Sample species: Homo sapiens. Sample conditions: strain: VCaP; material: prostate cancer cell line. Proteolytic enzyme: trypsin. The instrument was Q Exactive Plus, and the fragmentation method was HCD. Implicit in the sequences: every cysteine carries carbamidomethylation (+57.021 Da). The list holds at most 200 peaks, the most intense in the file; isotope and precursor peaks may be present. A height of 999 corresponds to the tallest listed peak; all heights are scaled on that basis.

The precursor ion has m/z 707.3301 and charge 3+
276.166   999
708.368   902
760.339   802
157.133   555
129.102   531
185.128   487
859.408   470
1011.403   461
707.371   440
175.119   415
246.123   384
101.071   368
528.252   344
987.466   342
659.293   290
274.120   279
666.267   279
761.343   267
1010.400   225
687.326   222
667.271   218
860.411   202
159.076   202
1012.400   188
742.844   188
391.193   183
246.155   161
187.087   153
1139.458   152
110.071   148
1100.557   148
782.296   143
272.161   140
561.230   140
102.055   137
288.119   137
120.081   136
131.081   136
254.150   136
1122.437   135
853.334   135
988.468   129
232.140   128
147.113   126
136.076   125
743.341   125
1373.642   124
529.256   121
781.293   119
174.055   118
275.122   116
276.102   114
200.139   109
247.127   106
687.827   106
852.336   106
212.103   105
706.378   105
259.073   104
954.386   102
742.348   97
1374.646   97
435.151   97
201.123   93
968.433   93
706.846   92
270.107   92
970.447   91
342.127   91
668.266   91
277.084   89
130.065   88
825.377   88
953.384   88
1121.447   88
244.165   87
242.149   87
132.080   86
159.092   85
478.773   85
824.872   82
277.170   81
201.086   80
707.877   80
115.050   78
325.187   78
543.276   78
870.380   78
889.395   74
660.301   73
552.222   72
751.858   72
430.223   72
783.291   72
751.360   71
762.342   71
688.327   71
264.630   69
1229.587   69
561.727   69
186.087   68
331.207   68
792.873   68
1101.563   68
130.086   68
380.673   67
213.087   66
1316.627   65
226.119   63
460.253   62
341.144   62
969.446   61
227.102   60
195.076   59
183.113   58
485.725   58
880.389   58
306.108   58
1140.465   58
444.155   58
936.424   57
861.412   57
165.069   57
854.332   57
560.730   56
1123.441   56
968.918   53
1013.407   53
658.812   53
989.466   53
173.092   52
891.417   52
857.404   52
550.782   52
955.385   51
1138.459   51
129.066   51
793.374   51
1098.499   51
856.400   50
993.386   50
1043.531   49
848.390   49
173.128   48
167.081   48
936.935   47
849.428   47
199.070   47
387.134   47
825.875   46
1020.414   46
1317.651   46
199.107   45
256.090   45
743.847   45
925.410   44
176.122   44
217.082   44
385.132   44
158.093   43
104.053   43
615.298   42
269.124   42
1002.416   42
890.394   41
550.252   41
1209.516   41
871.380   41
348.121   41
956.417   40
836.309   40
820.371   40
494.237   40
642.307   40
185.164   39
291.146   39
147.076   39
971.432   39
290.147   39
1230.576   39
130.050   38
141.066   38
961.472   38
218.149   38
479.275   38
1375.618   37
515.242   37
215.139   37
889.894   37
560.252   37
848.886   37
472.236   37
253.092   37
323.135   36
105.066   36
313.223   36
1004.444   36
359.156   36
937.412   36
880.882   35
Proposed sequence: LASAEM(ox)QGSELQVTMHDTR [confident, 99%]
Mods: oxidation on M6; Error: +0.5 ppm; Backbone bonds with an ion: 17 of 18; Taxon: Homo sapiens
Peak identities: 101.071 (imm. Q), 102.055 (imm. E), 104.053 (imm. M), 110.071 (imm. H), 131.081 (int AS-CO), 141.066 (int AS-H2O), 157.133 (a2), 158.093 (y1-NH3), 159.076 (int AS), 173.092 (int AE-CO), 173.128 (int VT-CO), 175.119 (y1), 176.122 (y1 M+1), 183.113 (int VT-H2O), 185.128 (b2), 186.087 (int QG), 199.070 (int SE-H2O), 201.086 (int AE), 201.123 (int VT), 217.082 (int SE), 242.149 (int LQ), 244.165 (a3), 253.092 (int HD), 254.150 (b3-H2O), 259.073 (int EM(ox)-H2O), 264.630 (y4 2+), 270.107 (int SAE-H2O), 272.161 (b3), 276.102 (int M(ox)Q), 276.166 (y2), 277.084 (int EM(ox)), 277.170 (y2 M+1), 288.119 (int SAE), 325.187 (b4-H2O), 348.121 (int AEM(ox)), 359.156 (int ASAE), 380.673 (y6 2+), 391.193 (y3), 435.151 (int SAEM(ox)), 472.236 (b5), 485.725 (y8-NH3 2+), 494.237 (y8 2+), 528.252 (y4), 529.256 (y4 M+1), 550.782 (y9 2+), 615.298 (y10 2+), 658.812 (y11 2+), 659.293 (y5), 660.301 (y5 M+1), 687.326 (y12 2+), 687.827 (y12 2+ M+1), 688.327 (y12 2+ M+2), 742.348 (y13-H2O 2+), 742.844 (y13-NH3 2+), 743.341 (y13-NH3 2+ M+1), 743.847 (y13-NH3 2+ M+2), 751.360 (y13 2+), 751.858 (y13 2+ M+1), 760.339 (y6), 761.343 (y6 M+1), 762.342 (y6 M+2), 792.873 (y14-CH4SO 2+), 793.374 (y14-CH4SO 2+ M+1), 824.872 (y14 2+), 825.377 (y14 2+ M+1), 825.875 (y14 2+ M+2), 856.400 (b16-H2O 2+), 859.408 (y7), 860.411 (y7 M+1), 861.412 (y7 M+2), 880.389 (y15-H2O 2+), 889.395 (y15 2+), 889.894 (y15 2+ M+1), 890.394 (y15 2+ M+2), 936.424 (y17-CH4SO 2+), 968.433 (y17 2+), 970.447 (y8-NH3), 987.466 (y8), 988.468 (y8 M+1), 989.466 (y8 M+2), 1002.416 (b10-H2O), 1100.557 (y9), 1101.563 (y9 M+1), 1229.587 (y10), 1316.627 (y11), 1373.642 (y12), 1374.646 (y12 M+1)
Likely interfering peptide: SWQGTADGGMMDR [z=2] - 274.120 (b2), 290.147 (y2), 552.222 (y4), 666.267 (y6), 781.293 (y7), 852.336 (y8), 953.384 (y9), 1010.400 (y10), 1122.437 (b11), 1138.459 (y11)